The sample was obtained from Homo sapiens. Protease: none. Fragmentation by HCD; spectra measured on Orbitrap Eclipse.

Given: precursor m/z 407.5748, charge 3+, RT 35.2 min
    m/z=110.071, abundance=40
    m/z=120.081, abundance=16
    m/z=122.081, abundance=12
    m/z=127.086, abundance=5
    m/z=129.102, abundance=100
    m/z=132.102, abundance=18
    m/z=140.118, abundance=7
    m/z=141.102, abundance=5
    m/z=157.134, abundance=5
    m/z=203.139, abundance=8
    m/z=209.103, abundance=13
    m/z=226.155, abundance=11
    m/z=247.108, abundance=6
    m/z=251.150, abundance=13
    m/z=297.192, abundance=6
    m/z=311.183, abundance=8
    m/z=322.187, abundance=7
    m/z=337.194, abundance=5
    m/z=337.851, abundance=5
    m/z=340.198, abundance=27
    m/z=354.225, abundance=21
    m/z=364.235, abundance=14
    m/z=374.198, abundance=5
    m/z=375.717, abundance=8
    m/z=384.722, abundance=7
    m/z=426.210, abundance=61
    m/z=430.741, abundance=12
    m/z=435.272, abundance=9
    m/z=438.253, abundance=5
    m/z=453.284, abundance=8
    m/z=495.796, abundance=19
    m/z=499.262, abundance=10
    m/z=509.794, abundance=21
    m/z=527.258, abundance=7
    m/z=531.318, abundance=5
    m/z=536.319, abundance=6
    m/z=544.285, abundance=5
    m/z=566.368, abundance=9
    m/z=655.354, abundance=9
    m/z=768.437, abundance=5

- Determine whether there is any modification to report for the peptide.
  No, nothing to report.

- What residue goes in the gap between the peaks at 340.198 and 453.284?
  The interval measures 113.086 and matches leucine or isoleucine (L/I), residue mass 113.084.

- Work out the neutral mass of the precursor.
  It comes to 1219.703 Da, via (m/z − 1.00728) × 3.

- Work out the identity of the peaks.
    132.102 y1 +I
  203.139 y2 +A
  340.198 y3 +H
  453.284 y4 +I
  566.368 y5 +L
  311.183 b3 +GPR
  426.210 b4 +D
  527.258 b5 +T
  655.354 b6 +K
  768.437 b7 +L
  384.722 b7^2+
  509.794 b9^2+ +IH
  322.187 y3-18
  435.272 y4-18
  375.717 b7-18^2+
  127.086 a2
  499.262 a5
  209.103 int. HA
  251.150 int. IH
  364.235 int. LIH
  110.071 immonium H

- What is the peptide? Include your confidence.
  GPRDTKLIHAI, probability 0.99

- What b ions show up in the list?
  b3, b4, b5, b6, b7 and b9.

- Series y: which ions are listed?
  y1, y2, y3, y4 and y5.

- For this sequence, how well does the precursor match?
  Calc. m/z 407.5752, error -0.9 ppm.

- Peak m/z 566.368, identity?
  Ion: y5. m/z: 566.368. Corresponds to the last 5 residues (LIHAI), charge 1+.